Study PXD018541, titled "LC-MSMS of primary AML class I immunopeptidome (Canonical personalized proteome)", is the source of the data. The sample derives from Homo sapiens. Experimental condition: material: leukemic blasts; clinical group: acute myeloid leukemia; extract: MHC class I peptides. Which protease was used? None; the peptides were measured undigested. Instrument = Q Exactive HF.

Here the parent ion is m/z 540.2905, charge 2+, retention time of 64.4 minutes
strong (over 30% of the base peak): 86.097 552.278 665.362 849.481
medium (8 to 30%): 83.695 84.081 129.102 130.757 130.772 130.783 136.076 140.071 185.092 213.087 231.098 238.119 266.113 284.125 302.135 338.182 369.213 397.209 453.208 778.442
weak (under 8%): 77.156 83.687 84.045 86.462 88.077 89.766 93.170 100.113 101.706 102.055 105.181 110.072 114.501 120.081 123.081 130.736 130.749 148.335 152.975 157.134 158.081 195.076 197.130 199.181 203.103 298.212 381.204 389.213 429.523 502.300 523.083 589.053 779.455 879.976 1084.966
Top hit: ETALLVDRY
Certainty: 99%
Mods: none
Calculated monoisotopic mass: 1078.5659 Da
Bond coverage: 6 of 8
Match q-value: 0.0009
Organism: Homo sapiens
Measured neutral mass: 1078.566 Da
Order taken from the database: E1-T2, R8-Y9
Fragment matches: 84.045: imm(E-H2O), 86.097: imm(L/I), 102.055: a1, 136.076: imm(Y), 203.103: a2, 213.087: b2-H2O, 231.098: b2, 284.125: b3-H2O, 298.212: internal ALL, 302.135: b3, 338.182: y2, 397.209: b4-H2O, 453.208: y3, 552.278: y4, 665.362: y5, 778.442: y6, 849.481: y7